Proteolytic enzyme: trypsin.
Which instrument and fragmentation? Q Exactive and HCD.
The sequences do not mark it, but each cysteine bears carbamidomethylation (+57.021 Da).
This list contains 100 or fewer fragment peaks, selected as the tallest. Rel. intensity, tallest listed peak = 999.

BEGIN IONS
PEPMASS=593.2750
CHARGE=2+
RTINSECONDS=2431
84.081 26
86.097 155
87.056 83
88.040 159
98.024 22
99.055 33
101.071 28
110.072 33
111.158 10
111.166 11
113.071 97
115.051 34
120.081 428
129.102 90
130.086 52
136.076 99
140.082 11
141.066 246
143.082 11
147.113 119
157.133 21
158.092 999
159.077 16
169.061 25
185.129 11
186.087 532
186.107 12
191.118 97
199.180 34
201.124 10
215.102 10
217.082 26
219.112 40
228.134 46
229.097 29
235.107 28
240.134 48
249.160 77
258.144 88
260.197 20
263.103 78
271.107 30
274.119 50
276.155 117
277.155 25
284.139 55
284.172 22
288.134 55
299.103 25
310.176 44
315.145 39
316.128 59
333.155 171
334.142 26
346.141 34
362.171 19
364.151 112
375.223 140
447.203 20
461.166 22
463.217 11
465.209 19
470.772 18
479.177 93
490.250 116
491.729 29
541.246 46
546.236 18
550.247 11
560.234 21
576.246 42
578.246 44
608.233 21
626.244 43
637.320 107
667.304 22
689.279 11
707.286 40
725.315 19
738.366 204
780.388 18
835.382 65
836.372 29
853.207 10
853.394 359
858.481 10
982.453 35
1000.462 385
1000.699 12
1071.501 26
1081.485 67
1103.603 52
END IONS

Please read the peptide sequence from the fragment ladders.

The 2+ precursor ion, m/z 593.2750, has neutral mass 1184.535 Da.

y series, C-terminal end first, starting from the mass of water plus a proton (19.018):
y1 147.113: +128.095 = K
y2 276.155: +129.042 = E
y3 375.223: +99.068 = V
y4 490.250: +115.027 = D
y5 637.320: +147.070 = F
y6 738.366: +101.046 = T
y7 853.394: +115.028 = D
y8 1000.462: +147.068 = F
y9 1071.501: +71.039 = A
From the last y ion to the whole peptide (MH+): 114.04 = N

b ions: N-terminus first, starting mass one proton (1.007):
b2 186.087: +185.080 = tentatively A + N, or G + Q, order unknown
b3 333.155: +147.068 = F

Matched peptide: NAFDTFDVEK. Calculated mass: 1184.535 Da.

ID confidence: 0.99
Annotation: 84.08 -> imm(K-NH3); 87.06 -> a1; 88.04 -> imm(D); 120.08 -> imm(F); 129.10 -> y1-H2O; 130.09 -> y1-NH3; 147.11 -> y1; 158.09 -> a2; 169.06 -> b2-NH3; 186.09 -> b2; 191.12 -> int(AF-CO); 215.10 -> int(DV); 217.08 -> int(DT); 219.11 -> int(AF); 235.11 -> int(FD-CO); 258.14 -> y2-H2O; 263.10 -> int(FD); 276.16 -> y2; 315.15 -> b3-H2O; 316.13 -> b3-NH3; 333.16 -> b3; 334.14 -> int(AFD); 346.14 -> int(FDT-H2O); 362.17 -> int(FDV); 364.15 -> int(FDT); 375.22 -> y3; 463.22 -> int(TFDV); 479.18 -> int(DTFD); 490.25 -> y4; 491.73 -> y8-H2O(2+); 637.32 -> y5; 738.37 -> y6; 835.38 -> y7-H2O; 836.37 -> y7-NH3; 853.39 -> y7; 982.45 -> y8-H2O; 1000.46 -> y8; 1071.50 -> y9